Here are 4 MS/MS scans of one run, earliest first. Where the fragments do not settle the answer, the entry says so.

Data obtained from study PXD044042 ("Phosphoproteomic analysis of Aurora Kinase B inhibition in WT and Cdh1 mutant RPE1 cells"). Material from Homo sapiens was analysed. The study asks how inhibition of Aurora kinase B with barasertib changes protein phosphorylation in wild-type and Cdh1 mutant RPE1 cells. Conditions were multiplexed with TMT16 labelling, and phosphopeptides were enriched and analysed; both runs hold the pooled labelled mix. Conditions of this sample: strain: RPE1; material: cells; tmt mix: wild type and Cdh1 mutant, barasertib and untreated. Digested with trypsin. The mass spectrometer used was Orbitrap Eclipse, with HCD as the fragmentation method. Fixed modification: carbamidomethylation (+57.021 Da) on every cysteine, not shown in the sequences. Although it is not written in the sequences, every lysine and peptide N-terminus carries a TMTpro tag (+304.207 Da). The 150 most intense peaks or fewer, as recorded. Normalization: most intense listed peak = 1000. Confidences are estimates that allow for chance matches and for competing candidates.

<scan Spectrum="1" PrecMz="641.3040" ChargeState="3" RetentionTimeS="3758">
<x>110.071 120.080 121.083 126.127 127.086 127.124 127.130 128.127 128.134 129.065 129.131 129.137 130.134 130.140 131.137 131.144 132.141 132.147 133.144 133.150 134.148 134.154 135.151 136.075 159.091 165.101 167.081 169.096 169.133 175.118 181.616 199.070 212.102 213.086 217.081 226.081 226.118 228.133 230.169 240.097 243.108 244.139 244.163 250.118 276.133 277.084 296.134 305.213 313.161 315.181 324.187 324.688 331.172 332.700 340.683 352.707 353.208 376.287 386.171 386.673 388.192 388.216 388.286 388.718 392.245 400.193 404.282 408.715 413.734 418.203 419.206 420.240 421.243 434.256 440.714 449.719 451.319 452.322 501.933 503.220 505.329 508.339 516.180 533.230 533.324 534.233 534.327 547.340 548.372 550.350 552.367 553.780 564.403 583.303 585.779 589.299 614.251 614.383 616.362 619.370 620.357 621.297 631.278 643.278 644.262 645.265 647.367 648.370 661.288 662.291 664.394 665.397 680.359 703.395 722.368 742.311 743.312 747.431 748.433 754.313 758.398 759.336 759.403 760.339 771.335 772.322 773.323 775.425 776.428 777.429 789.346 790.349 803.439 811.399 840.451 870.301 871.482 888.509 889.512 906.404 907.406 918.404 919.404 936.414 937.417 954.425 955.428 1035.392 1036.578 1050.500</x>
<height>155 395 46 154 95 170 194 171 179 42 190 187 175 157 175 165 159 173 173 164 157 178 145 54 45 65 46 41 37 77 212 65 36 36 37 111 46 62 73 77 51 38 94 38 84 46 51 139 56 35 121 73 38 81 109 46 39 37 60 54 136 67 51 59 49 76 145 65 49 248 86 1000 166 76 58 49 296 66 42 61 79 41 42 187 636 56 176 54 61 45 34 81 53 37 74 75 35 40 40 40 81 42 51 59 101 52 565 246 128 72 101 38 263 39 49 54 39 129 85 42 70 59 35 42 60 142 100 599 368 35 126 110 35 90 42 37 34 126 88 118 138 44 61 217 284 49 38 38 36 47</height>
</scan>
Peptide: DLNQLFQQDSSS[Phospho]R [moderate, 70%]; DLNQLFQQDSS[Phospho]SR [very low, 15%]; DLNQLFQQDS[Phospho]SSR [very low, 10%]
The fragments leave the site open.
Matched peaks (first sequence): y1 (175.118), y4 (516.180), b1 (420.240), b2 (533.324), b3 (647.367), b4 (775.425), b5 (888.509), y2-H3PO4 (244.139), y3-H3PO4 (331.172), y4-H3PO4 (418.203), y5-H3PO4 (533.230), y6-H3PO4 (661.288), y7-H3PO4 (789.346), y7-NH3 (870.301), y8-H3PO4 (936.414), b4-NH3 (758.398), b5-NH3 (871.482), a1 (392.245), a2 (505.329), a3 (619.370), a4 (747.431), int(LN) (228.133), int(NQ) (243.108), int(FQ) (276.133), immonium F (120.080), whole tag (305.213), reporter ion (126.127), reporter ion (127.124), reporter ion (127.130), reporter ion (128.127), reporter ion (128.134), reporter ion (129.131), reporter ion (129.137), reporter ion (130.134), reporter ion (130.140), reporter ion (131.137), reporter ion (131.144), reporter ion (132.141), reporter ion (132.147), reporter ion (133.144), reporter ion (133.150), reporter ion (134.148), reporter ion (134.154), reporter ion (135.151), immonium F iso1 (121.083), y4-H3PO4 iso1 (419.206), b1 iso1 (421.243), y5-H3PO4 iso1 (534.233), b2 iso1 (534.327), b3 iso1 (648.370), y6-H3PO4 iso1 (662.291), a4 iso1 (748.433), b4-NH3 iso1 (759.403), b4 iso1 (776.428), b4 iso2 (777.429), y7-H3PO4 iso1 (790.349), b5 iso1 (889.512)

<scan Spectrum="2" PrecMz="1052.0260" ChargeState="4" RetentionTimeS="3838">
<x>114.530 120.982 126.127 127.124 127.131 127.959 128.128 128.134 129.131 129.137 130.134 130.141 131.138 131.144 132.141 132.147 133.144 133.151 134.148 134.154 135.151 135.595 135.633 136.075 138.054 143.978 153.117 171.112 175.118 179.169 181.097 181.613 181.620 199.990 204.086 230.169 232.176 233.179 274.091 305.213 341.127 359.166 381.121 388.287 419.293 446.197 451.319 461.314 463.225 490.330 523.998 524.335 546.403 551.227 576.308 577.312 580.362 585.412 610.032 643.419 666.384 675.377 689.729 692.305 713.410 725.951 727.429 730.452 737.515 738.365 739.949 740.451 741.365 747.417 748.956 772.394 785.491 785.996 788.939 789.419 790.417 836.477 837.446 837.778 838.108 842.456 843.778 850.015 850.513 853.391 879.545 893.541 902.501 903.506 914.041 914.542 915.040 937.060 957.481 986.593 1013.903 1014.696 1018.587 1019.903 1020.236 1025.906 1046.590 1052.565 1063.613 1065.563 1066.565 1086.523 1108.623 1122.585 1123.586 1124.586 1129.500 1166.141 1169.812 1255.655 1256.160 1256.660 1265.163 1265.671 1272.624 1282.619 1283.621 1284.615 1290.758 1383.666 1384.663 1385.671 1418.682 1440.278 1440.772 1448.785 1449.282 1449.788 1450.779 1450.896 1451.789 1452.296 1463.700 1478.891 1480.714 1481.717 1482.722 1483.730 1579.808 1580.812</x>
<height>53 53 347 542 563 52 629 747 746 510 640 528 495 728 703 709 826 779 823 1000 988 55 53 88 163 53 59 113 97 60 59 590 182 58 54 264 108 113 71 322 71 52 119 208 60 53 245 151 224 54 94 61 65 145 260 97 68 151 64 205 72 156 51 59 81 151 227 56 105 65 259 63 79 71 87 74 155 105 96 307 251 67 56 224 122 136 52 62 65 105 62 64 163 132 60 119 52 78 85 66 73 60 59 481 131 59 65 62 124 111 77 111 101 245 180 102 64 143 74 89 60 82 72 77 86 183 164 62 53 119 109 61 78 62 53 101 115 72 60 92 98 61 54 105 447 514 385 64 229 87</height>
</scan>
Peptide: KKPSTDEQTS[Phospho]SAEEDVPTCGYLNVLSNSR [low, 40%]; KKPSTDEQTSS[Phospho]AEEDVPTCGYLNVLSNSR [very low, 35%]; KKPSTDEQT[Phospho]SSAEEDVPTCGYLNVLSNSR [very low, 20%]
The fragments leave the site open.
Matched peaks (first sequence): y1 (175.118), y4 (463.225), y5 (576.308), y6 (675.377), y7 (789.419), y8 (902.501), y9 (1065.563), y10 (1122.585), y11 (1282.619), y12 (1383.666), y13 (1480.714), b1 (737.515), b2 (1169.812), b2^2+ (585.412), b6^2+ (785.491), b6^3+ (523.998), b7^2+ (850.015), b8^2+ (914.041), y3-NH3 (359.166), y4-NH3 (446.197), y7-NH3 (772.394), y13-NH3 (1463.700), int(CGY) (381.121), int(PTCGYL) (692.305), immonium Y (136.075), whole tag (305.213), reporter ion (126.127), reporter ion (127.124), reporter ion (127.131), reporter ion (128.128), reporter ion (128.134), reporter ion (129.131), reporter ion (129.137), reporter ion (130.134), reporter ion (130.141), reporter ion (131.138), reporter ion (131.144), reporter ion (132.141), reporter ion (132.147), reporter ion (133.144), reporter ion (133.151), reporter ion (134.148), reporter ion (134.154), reporter ion (135.151), b6^3+ iso1 (524.335), y5 iso1 (577.312), b6^2+ iso1 (785.996), y7 iso1 (790.417), b7^2+ iso1 (850.513), y8 iso1 (903.506), b8^2+ iso1 (914.542), b8^2+ iso2 (915.040), y9 iso1 (1066.565), y10 iso1 (1123.586), y10 iso2 (1124.586), y11 iso1 (1283.621), y11 iso2 (1284.615), y12 iso1 (1384.663), y12 iso2 (1385.671), y13 iso1 (1481.717), y13 iso2 (1482.722), y13 iso3 (1483.730)

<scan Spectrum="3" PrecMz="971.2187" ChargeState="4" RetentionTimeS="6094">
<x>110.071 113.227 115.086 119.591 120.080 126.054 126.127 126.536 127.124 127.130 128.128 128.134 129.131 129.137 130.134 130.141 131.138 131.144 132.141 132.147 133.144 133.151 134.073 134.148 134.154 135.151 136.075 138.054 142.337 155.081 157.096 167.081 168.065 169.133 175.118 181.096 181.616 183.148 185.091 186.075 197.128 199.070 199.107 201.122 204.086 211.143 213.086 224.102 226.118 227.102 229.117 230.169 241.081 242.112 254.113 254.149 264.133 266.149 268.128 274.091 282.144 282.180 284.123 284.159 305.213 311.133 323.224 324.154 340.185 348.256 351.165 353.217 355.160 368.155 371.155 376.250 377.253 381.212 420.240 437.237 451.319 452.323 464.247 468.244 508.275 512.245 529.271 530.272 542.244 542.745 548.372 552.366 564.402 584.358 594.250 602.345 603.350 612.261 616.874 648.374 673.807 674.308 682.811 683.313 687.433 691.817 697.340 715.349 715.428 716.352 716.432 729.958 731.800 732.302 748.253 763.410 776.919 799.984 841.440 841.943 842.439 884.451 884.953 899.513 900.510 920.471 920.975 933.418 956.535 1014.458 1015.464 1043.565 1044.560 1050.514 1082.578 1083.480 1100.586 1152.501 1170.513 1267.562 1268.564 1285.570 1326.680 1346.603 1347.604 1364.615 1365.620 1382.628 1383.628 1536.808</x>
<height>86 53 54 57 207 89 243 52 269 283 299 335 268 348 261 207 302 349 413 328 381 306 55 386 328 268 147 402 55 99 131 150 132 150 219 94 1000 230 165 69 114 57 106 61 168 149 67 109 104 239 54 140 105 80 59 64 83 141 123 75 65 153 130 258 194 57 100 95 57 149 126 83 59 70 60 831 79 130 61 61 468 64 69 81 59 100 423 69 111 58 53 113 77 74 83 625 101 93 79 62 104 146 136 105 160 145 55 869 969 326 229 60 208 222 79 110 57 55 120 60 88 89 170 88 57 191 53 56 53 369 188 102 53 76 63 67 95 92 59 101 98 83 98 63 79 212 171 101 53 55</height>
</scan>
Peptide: APELPSGSGPEPLAPSPVSPTFPPSS[Phospho]PSDWPQER [high, 90%]
PTMs: phosphorylation on S26
Precursor error: -1.7 ppm
Matched peaks: y1 (175.118), y4 (529.271), y5 (715.349), y8 (1014.458), y12^2+ (731.800), b1 (376.250), b3 (602.345), b4 (715.428), b6 (899.513), b7 (956.535), b8 (1043.565), b9 (1100.586), b11 (1326.680), b13 (1536.808), y4-NH3 (512.245), y5-H2O (697.340), y9-H3PO4 (1083.480), y9-H3PO4^2+ (542.244), y10-H3PO4 (1170.513), y11-H3PO4 (1267.562), y12-H3PO4 (1364.615), y12-H3PO4^2+ (682.811), y25-H2O^2+ (1382.628), b9-H2O (1082.578), a1 (348.256), a4 (687.433), int(PSG-H2O) (224.102), int(PSG) (242.112), int(PSP-H2O) (264.133), int(SPV-H2O) (266.149), int(PSP) (282.144), int(PLA) (282.180), int(GPE) (284.123), int(SPV) (284.159), int(PEP) (324.154), int(PEL) (340.185), int(PQE) (355.160), int(SGPE) (371.155), int(PSPV) (381.212), int(PELP) (437.237), int(PSPVS) (468.244), int(PEPLA) (508.275), immonium F (120.080), whole tag (305.213), reporter ion (126.127), reporter ion (127.124), reporter ion (127.130), reporter ion (128.128), reporter ion (128.134), reporter ion (129.131), reporter ion (129.137), reporter ion (130.134), reporter ion (130.141), reporter ion (131.138), reporter ion (131.144), reporter ion (132.141), reporter ion (132.147), reporter ion (133.144), reporter ion (133.151), reporter ion (134.148), reporter ion (134.154), reporter ion (135.151), b1 iso1 (377.253), y4 iso1 (530.272), y9-H3PO4^2+ iso1 (542.745), b3 iso1 (603.350), y12-H3PO4^2+ iso1 (683.313), y5 iso1 (716.352), b4 iso1 (716.432), y12^2+ iso1 (732.302), b6 iso1 (900.510), y8 iso1 (1015.464), b8 iso1 (1044.560), y11-H3PO4 iso1 (1268.564), y12-H3PO4 iso1 (1365.620)

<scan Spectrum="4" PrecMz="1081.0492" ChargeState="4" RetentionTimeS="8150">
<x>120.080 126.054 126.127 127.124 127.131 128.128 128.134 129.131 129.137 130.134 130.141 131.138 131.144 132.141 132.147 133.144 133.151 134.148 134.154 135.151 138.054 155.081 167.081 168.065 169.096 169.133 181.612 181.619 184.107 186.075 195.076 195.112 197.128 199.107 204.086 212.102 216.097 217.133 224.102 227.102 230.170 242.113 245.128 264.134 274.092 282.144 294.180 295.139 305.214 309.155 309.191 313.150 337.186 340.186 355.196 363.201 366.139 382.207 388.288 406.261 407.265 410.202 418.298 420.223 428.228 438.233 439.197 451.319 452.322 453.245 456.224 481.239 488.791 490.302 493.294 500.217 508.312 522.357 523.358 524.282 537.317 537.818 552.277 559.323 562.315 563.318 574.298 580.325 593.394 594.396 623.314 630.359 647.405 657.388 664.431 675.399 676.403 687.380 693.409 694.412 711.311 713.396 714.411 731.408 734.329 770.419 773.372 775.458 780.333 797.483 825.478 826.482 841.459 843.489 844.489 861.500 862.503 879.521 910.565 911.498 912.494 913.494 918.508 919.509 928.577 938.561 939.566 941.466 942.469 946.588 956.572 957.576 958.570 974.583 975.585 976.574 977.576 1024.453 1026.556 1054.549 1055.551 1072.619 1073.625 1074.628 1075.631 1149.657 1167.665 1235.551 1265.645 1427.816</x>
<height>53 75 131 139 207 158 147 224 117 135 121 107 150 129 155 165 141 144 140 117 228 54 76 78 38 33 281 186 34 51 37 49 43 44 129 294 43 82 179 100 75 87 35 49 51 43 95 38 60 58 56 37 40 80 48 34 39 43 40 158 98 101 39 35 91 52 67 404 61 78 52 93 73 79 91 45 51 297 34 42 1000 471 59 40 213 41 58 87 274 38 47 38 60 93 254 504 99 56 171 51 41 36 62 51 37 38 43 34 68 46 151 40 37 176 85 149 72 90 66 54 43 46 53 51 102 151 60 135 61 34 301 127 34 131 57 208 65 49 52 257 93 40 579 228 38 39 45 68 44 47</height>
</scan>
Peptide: TSS[Phospho]LPAIPNPFPELCGPGS[Phospho]PPVLTPGSLPPSQAAAK [low, 60%]; TSS[Phospho]LPAIPNPFPELCGPGSPPVLT[Phospho]PGSLPPSQAAAK [very low, 20%]
The fragments leave the site open.
Matched peaks (first sequence): y1 (451.319), y2 (522.357), y3 (593.394), y4 (664.431), y6 (879.521), y7 (976.574), y7^2+ (488.791), y8 (1073.625), y8^2+ (537.317), y12 (1427.816), y12^2+ (714.411), b1 (406.261), b2 (493.294), b4 (773.372), b6 (941.466), b7 (1054.549), b9 (1265.645), y4-NH3 (647.405), y5-NH3 (775.458), b3-H3PO4 (562.315), b4-H3PO4 (675.399), b6-H3PO4 (843.489), b7-H3PO4 (956.572), b9-H3PO4 (1167.665), a7 (1026.556), int(GP) (155.081), int(PA) (169.096), int(PV-CO) (169.133), int(PN-CO) (184.107), int(PP) (195.112), int(PV) (197.128), int(TP) (199.107), int(PN) (212.102), int(SQ) (216.097), int(PF-CO) (217.133), int(PGS-H2O) (224.102), int(PE) (227.102), int(PGS) (242.113), int(PF) (245.128), int(PPS-H2O) (264.134), int(PPS) (282.144), int(PPV) (294.180), int(PSQ-H2O) (295.139), int(PNP) (309.155), int(PSQ) (313.150), int(PEL) (340.186), int(PGSL) (355.196), int(PPVL) (407.265), int(PPSQ) (410.202), int(PNPF) (456.224), int(PPSQA) (481.239), int(PELC) (500.217), int(PPVLT) (508.312), int(PPSQAA) (552.277), immonium F (120.080), whole tag (305.214), reporter ion (126.127), reporter ion (127.124), reporter ion (127.131), reporter ion (128.128), reporter ion (128.134), reporter ion (129.131), reporter ion (129.137), reporter ion (130.134), reporter ion (130.141), reporter ion (131.138), reporter ion (131.144), reporter ion (132.141), reporter ion (132.147), reporter ion (133.144), reporter ion (133.151), reporter ion (134.148), reporter ion (134.154), reporter ion (135.151), y1 iso1 (452.322), y2 iso1 (523.358), y8^2+ iso1 (537.818), b3-H3PO4 iso1 (563.318), y3 iso1 (594.396), b4-H3PO4 iso1 (676.403), b6-H3PO4 iso1 (844.489), b6 iso1 (942.469), b7-H3PO4 iso1 (957.576), b7-H3PO4 iso2 (958.570), y7 iso1 (977.576), b7 iso1 (1055.551), y8 iso1 (1074.628), y8 iso2 (1075.631)